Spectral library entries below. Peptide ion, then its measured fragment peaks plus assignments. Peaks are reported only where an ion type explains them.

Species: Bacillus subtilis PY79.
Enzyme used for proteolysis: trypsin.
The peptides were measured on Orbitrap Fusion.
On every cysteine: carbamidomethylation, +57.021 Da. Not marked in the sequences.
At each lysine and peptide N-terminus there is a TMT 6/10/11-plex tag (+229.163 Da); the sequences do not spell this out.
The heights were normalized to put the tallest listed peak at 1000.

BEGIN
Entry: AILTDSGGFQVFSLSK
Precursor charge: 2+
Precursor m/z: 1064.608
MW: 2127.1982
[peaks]
120.081 = 143 = Imm-F
230.171 = 1000 = whole tag
273.214 = 283 = a1
276.136 = 39 = internal FQ
301.209 = 824 = b1
376.277 = 275 = y1
386.298 = 253 = a2
414.293 = 697 = b2
463.310 = 344 = y2
499.382 = 63 = a3
527.378 = 408 = b3
576.394 = 126 = y3
628.426 = 124 = b4
663.427 = 305 = y4
743.453 = 523 = b5
802.489 = 39 = a6
810.496 = 305 = y5
830.486 = 147 = b6
887.507 = 86 = b7
909.565 = 128 = y6
944.529 = 327 = b8
1037.620 = 75 = y7
1073.587 = 33 = b9-H2O
1091.597 = 224 = b9
1184.692 = 27 = y8
1191.661 = 51 = a10
1219.656 = 266 = b10
1298.738 = 58 = y10
1318.722 = 69 = b11
1385.768 = 85 = y11
1465.797 = 32 = b12
1601.844 = 25 = y13
END
P(correct): 99%